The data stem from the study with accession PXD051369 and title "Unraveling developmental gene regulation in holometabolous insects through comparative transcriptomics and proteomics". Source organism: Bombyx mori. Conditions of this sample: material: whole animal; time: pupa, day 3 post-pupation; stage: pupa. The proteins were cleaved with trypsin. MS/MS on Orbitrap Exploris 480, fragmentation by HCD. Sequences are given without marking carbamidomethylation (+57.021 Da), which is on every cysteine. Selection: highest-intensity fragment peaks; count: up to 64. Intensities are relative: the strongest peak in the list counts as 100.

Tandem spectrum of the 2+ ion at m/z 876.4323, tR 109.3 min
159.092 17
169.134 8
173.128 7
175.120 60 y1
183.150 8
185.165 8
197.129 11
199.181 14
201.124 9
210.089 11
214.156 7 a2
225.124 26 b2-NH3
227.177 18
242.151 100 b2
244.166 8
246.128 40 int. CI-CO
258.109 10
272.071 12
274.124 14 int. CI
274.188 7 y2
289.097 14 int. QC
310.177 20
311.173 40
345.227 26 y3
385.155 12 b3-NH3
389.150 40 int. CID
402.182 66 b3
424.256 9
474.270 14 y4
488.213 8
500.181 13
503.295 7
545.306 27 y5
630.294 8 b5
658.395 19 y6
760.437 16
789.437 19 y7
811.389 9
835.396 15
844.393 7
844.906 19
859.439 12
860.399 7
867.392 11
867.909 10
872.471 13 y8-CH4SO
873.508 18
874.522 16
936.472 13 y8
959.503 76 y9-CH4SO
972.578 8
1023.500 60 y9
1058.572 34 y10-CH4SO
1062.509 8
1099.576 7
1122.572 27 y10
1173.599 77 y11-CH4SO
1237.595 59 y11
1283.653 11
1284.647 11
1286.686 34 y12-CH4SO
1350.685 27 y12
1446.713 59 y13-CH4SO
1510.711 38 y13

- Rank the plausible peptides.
  #1 IQCIDVSM(ox)MLAEAVR (95%)
#2 IQCIDVSMM(ox)LAEAVR (5%)
These differ only in where the modification sits.

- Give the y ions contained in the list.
  y1, y2, y3, y4, y5, y6, y7, y8, y9, y10, y11, y12 and y13.

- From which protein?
  Ribose-phosphate pyrophosphokinase 2 (692963, Q2F5M9), residues 287 to 301.

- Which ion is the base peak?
  You are looking at b2 at m/z 242.151, which corresponds to the first 2 residues (IQ), charge 1+.